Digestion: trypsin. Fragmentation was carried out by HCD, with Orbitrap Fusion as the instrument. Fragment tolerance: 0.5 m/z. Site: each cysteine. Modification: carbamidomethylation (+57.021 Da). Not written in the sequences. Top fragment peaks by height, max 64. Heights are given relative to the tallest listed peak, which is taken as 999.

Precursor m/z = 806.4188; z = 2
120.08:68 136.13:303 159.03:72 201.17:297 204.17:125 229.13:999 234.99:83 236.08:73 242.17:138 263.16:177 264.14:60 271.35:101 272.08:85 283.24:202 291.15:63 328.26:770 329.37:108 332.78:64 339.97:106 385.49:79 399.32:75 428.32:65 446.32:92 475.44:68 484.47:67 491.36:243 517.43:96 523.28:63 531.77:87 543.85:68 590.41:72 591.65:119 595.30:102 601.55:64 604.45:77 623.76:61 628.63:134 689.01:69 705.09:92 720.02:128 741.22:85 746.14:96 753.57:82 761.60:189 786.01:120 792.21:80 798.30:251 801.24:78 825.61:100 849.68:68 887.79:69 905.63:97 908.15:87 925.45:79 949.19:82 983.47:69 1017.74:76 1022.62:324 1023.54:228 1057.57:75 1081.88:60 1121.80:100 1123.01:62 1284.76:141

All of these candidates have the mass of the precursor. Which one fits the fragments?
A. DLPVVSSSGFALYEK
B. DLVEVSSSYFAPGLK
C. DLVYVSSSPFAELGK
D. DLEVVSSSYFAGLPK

C

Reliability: confident
Peak identities: 120.08 -> imm(F), 136.13 -> imm(Y), 201.17 -> a2, 204.17 -> y2, 229.13 -> b2, 328.26 -> b3, 428.32 -> y4-H2O, 446.32 -> y4, 491.36 -> b4, 517.43 -> y5, 590.41 -> b5, 761.60 -> y7, 1022.62 -> y10, 1023.54 -> y10 isotope, 1121.80 -> y11, 1284.76 -> y12